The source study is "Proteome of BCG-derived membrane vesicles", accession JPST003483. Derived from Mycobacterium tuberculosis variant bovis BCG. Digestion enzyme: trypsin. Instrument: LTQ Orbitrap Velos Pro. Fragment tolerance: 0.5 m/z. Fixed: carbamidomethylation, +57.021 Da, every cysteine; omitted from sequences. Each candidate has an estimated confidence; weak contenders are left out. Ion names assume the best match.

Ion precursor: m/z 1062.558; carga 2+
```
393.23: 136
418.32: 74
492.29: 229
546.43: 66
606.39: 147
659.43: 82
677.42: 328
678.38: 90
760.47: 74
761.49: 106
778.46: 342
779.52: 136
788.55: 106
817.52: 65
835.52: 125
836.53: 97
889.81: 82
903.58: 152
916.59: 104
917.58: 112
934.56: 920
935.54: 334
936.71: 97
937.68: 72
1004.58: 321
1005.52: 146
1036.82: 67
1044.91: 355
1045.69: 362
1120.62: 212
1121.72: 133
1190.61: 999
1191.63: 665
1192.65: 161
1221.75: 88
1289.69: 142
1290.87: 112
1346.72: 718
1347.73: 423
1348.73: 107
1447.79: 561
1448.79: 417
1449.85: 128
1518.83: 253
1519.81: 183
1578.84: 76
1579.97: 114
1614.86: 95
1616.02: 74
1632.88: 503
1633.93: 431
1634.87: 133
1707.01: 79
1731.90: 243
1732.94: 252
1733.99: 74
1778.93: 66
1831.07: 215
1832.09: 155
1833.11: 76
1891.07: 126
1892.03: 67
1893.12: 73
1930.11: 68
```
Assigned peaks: y10 = 1190.61 | b10 = 934.56 | y12 = 1346.72 | y10 13C = 1191.63 | y13 = 1447.79 | y15 = 1632.88 | y15 13C = 1633.93 | y12 13C = 1347.73 | y13 13C = 1448.79 | b8 = 778.46 | b10 13C = 935.54 | b7 = 677.42 | y9 = 1004.58 | y14 = 1518.83 | y16 13C = 1732.94 | y16 = 1731.90 | b5 = 492.29 | y17 = 1831.07 | b11 = 1120.62 | y14 13C = 1519.81 | y17 13C = 1832.09 | y8 = 903.58 | b6 = 606.39 | y9 13C = 1005.52 | y11 = 1289.69 | b8 13C = 779.52 | b4 = 393.23 | b11 13C = 1121.72 | b18 = 1891.07 | b9 = 835.52 | b10-NH3 = 917.58 | y11 13C = 1290.87 | b8-NH3 = 761.49 | y7 = 788.55 | b10-H2O = 916.59 | y15-H2O = 1614.86 | b7 13C = 678.38 | b12 = 1221.75 | y6 or b7-H2O = 659.43 | b16 = 1707.01 | b15 = 1578.84 | y4 = 418.32 | y15-H2O 13C = 1616.02 | b8-H2O = 760.47 | y18 = 1930.11 | b18 13C = 1892.03 | y5 = 546.43 | b9-H2O = 817.52
Peptide call: GHVVVNATGVWTDEIQALSK (prob. 0.99)
Mods: none | Calculated monoisotopic mass: 2123.1011 Da | Cleavages seen: 15 of 19